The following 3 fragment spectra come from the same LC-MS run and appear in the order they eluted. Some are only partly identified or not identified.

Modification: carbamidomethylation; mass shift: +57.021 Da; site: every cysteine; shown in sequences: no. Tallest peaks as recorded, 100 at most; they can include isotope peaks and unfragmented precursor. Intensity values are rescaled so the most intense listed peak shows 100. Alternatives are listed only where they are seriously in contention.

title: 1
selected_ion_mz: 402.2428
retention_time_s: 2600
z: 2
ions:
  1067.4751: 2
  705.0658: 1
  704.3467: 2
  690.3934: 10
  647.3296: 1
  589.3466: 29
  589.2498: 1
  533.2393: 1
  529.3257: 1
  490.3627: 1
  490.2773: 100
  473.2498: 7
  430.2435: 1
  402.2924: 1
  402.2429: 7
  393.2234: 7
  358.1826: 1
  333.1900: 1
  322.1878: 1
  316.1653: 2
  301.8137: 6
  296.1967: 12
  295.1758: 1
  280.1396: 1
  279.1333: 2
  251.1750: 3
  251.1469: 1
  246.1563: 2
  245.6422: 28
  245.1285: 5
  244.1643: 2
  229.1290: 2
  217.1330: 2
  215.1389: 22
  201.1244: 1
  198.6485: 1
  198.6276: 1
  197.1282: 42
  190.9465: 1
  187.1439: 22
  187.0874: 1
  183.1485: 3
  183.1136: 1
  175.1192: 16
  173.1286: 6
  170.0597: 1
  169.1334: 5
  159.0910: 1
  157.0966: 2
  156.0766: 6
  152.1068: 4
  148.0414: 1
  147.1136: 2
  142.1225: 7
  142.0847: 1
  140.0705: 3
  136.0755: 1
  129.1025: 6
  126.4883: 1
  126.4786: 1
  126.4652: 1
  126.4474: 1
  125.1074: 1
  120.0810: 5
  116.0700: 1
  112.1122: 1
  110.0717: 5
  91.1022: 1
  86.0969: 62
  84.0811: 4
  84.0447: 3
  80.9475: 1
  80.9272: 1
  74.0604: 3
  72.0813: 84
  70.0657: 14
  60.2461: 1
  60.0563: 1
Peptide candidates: {"LTVPFAR": "99%"}
Elemental formula: C38H62N10O9 | Theoretical neutral mass: 802.4701 Da | Error: +1.1 ppm | Species: Sordaria macrospora | Measured neutral mass: 802.471 Da | Cleavage: one end was not made by the enzyme
Labelled peaks:
ion	m/z
y1	175.12
y2	246.16
y3	393.22
y4	490.28
y4²⁺	245.64
y5	589.35
y5²⁺	295.18
y6	690.39
b2	215.14
y2-NH3	229.13
y4-NH3	473.25
b2-H2O	197.13
b3-H2O	296.20
a2	187.14
precursor²⁺	402.24
internal-TV-CO	173.13
internal-TV-H2O	183.11
internal-TV	201.12
internal-PF-CO	217.13
internal-PF	245.13
internal-PFA	316.17
imm. P	70.07
imm. V	72.08
imm. T	74.06
imm. L/I	86.10
imm. F	120.08

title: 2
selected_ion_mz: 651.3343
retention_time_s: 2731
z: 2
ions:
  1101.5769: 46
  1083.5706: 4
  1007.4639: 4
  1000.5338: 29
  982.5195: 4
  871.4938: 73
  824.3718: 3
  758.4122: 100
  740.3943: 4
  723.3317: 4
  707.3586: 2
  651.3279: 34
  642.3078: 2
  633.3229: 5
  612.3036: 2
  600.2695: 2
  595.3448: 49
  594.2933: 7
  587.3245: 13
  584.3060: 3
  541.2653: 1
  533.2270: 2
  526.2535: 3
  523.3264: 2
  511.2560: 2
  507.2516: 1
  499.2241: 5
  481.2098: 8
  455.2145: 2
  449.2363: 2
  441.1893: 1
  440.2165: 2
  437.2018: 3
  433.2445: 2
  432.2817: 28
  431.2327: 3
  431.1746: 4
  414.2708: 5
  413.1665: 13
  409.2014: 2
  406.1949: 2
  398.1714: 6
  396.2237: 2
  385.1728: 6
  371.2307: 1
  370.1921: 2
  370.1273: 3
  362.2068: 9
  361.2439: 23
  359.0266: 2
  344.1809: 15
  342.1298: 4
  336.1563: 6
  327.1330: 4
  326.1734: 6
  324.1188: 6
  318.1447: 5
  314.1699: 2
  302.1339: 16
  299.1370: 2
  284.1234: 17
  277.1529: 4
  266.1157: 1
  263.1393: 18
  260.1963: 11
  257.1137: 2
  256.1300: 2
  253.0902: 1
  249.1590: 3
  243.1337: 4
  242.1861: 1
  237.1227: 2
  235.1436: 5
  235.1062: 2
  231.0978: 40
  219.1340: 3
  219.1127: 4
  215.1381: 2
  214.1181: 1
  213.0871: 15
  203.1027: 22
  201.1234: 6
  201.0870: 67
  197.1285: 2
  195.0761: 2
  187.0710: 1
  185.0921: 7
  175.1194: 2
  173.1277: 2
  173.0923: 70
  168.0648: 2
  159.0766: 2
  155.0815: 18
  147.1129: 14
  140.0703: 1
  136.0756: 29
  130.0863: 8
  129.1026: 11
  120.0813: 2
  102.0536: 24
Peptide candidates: {"AETELYYATLK": "99%"}
Elemental formula: C60H92N12O20 | Theoretical neutral mass: 1300.6551 Da | Error: -0.8 ppm | Species: Sordaria macrospora | Measured neutral mass: 1300.654 Da | Cleavage: one end was not made by the enzyme
Labelled peaks:
ion	m/z
y1	147.11
y2	260.20
y3	361.24
y4	432.28
y5	595.34
y6	758.41
y7	871.49
y8	1000.53
y9	1101.58
b2	201.09
b3	302.13
b4	431.17
y1-H2O	129.10
y1-NH3	130.09
y2-H2O	242.19
y4-H2O	414.27
y6-H2O	740.39
y8-H2O	982.52
y9-H2O	1083.57
b3-H2O	284.12
b4-H2O	413.17
b5-H2O	526.25
a2	173.09
internal-TL-H2O	197.13
internal-ET-CO	203.10
internal-ET-H2O	213.09
internal-TL	215.14
internal-ET	231.10
internal-YA	235.11
internal-EL	243.13
internal-LY-CO	249.16
internal-LY	277.15
internal-YY-CO	299.14
internal-YAT-H2O	318.14
internal-TEL-H2O	326.17
internal-YY	327.13
internal-YAT	336.16
internal-TEL	344.18
internal-YYA	398.17
internal-ELY	406.19
internal-LYY	440.22
internal-YATL	449.24
internal-LYYA	511.26
imm. E	102.05
imm. Y	136.08

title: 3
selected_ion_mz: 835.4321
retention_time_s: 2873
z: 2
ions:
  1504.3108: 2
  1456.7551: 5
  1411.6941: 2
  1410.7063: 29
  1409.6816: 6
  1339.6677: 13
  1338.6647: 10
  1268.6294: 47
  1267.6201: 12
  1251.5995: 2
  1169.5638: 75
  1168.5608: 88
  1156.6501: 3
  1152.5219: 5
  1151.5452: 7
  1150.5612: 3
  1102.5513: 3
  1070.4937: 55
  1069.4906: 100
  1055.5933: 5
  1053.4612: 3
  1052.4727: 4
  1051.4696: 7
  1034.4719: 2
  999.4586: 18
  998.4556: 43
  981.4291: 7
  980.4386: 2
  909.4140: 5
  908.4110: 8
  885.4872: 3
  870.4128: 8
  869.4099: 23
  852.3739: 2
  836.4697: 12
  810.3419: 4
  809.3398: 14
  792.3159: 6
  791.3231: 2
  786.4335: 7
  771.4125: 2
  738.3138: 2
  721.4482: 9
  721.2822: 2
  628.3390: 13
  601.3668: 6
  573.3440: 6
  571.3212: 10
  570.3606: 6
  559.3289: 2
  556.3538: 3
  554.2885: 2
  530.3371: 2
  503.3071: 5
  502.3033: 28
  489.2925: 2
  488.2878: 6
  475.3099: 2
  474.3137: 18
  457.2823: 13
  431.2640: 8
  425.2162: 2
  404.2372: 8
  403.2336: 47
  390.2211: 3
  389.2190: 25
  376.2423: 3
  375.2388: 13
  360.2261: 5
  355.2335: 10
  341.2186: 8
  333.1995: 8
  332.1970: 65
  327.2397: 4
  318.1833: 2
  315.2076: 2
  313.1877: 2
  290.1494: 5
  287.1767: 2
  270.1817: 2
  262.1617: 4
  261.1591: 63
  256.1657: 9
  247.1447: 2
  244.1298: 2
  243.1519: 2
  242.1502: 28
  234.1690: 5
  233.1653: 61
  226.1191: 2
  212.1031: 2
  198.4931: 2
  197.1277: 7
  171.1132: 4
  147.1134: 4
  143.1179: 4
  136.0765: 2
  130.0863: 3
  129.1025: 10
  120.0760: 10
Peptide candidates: {"FIAAVVAEN(-nh3)GSGPNVNK": "70%", "none of these": "30%"}
Measured neutral mass: 1668.850 Da
Labelled peaks:
ion	m/z
y1	147.11
y3	360.23
y5	571.32
y6	628.34
y9	869.41
y10	998.46
y11	1069.49
y12	1168.56
y13	1267.62
y14	1338.66
b2	261.16
b3	332.20
b4	403.23
b5	502.30
b6	601.37
y1-H2O	129.10
y1-NH3	130.09
y2-NH3	244.13
y5-NH3	554.29
y9-NH3	852.37
y10-H2O	980.44
y10-NH3	981.43
y11-H2O	1051.47
y12-H2O	1150.56
y12-NH3	1151.55
a2	233.17
a4	375.24
internal-AV-CO	143.12
internal-AV	171.11
internal-PN	212.10
internal-AAV	242.15
internal-IAA	256.17
internal-AVV	270.18
internal-AAVV	341.22
internal-IAAV	355.23
internal-PNVN	425.22
a2+i	234.17
internal-AAV+i	243.15
b2+i	262.16
b3+i	333.20
a4+i	376.24
b4+i	404.24
b5+i	503.31
y9+i	870.41
y10+i	999.46
y11-H2O+i	1052.47
y11+i	1070.49
y12+i	1169.56
y14+i	1339.67

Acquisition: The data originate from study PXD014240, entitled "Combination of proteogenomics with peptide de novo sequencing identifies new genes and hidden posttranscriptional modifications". organism=Sordaria macrospora. Sample conditions: strain: R19027 (wild type); genotype: wild type; genome: PRJNA391581; material: mycelium; time: 7 days; medium: BMM liquid medium; method: trypsin digestion, pH 8. Proteins were subjected to digestion with trypsin.